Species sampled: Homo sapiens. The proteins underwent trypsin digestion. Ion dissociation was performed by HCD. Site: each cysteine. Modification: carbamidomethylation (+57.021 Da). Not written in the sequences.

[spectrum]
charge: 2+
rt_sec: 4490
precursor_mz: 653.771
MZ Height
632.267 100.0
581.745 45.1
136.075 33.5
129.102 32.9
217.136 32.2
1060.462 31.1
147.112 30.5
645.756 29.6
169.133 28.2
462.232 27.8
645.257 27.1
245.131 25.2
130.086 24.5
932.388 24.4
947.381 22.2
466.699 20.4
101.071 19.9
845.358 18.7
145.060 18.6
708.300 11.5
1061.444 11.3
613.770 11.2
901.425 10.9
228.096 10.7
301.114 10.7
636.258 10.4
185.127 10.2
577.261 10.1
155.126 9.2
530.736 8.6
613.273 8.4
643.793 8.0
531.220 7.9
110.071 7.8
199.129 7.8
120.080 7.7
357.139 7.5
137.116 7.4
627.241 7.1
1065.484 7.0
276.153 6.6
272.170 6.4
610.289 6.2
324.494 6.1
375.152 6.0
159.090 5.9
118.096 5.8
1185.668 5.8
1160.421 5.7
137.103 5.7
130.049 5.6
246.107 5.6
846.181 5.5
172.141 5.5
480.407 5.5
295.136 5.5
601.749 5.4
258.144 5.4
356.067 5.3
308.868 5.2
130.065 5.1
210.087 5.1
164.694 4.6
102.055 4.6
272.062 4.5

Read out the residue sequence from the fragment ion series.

The 2+ precursor at m/z 653.771 corresponds to a neutral mass of 1305.527 Da.

We read the y series from the C-terminus, starting from water plus a proton (19.018):
y1 147.112: +128.094 = K
y2 276.153: +129.041 = E
y3 462.232: +186.079 = W
y4 577.261: +115.029 = D
y5 708.300: +131.039 = M
y6 845.358: +137.058 = H
y7 932.388: +87.030 = S
Whole peptide (MH+) minus the last y ion: 374.15 = a stretch that the mass alone does not identify

From a start of one proton (1.007), the b ions read from the N-terminal end:
b(n) 145.060: +144.053 = a gap consistent with G + S
b(n) 246.107: +101.047 = T
b(n) 375.152: +129.045 = E
b(n) 1160.421: +785.269 = a stretch that the mass alone does not identify
MH+ - H2O - last b ion: 128.10 = K

These steps get as far as {144.053}TESHMDWEK, leaving the gaps open.

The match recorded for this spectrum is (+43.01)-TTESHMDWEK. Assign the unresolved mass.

Gap 144.053 -> (+43.01)-T (144.053)
Peptide mass: 1305.530 Da (calculated).

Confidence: 99%
Assignments: y_9^2 (581.745) | y_1-H2O (129.102) | y_1 (147.112) | p-NH3^2 M+1 (645.756) | y_3 (462.232) | p-NH3^2 (645.257) | y_1-NH3 (130.086) | y_7 (932.388) | y_7^2 (466.699) | y_6 (845.358) | b_1 (145.060) | y_5 (708.300) | b_2-H2O (228.096) | y_4 (577.261) | y_8^2 (531.220) | immonium H (110.071) | b_3-H2O (357.139) | y_2 (276.153) | b_3 (375.152) | immonium W (159.090) | b_9 (1160.421) | b_2 (246.107) | y_2-H2O (258.144) | immonium E (102.055)